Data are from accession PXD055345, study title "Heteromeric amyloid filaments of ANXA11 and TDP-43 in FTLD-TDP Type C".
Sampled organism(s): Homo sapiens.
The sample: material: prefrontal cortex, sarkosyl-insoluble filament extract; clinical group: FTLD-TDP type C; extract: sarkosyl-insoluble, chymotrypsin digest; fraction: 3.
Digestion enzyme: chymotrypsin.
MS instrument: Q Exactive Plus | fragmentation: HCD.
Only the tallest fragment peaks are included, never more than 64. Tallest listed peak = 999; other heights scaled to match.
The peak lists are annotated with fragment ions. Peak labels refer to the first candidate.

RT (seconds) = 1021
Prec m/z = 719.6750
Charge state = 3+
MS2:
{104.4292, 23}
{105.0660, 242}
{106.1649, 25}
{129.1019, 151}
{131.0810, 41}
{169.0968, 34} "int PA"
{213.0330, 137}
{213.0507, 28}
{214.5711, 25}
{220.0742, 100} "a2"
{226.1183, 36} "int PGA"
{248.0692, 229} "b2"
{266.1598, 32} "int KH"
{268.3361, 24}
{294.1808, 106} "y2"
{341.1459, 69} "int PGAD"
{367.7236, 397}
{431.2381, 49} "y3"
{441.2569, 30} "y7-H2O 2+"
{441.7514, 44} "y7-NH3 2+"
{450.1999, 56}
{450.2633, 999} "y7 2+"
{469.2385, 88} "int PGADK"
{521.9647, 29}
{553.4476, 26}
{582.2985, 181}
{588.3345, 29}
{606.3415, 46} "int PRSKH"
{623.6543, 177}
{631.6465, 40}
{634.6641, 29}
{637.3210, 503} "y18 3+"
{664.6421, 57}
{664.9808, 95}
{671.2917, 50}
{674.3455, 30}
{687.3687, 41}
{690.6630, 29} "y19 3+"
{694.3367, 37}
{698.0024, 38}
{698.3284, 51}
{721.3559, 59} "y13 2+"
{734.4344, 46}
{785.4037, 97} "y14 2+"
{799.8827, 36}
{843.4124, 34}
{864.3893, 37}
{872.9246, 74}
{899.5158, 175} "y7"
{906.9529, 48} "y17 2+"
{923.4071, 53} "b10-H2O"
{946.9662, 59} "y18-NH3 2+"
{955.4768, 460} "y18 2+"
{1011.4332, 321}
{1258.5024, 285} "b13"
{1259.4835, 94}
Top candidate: SC(cam)PGADKGPASDDPRSKHKF [fairly high]
Modified residues: carbamidomethylation on C2
Mass error: -1.7 ppm
Explained intensity: 57%
Source protein: Protein kinase C beta type (PRKCB, P05771)
Residues: 85-104
Species: Homo sapiens
Neutral mass: 2156.003 Da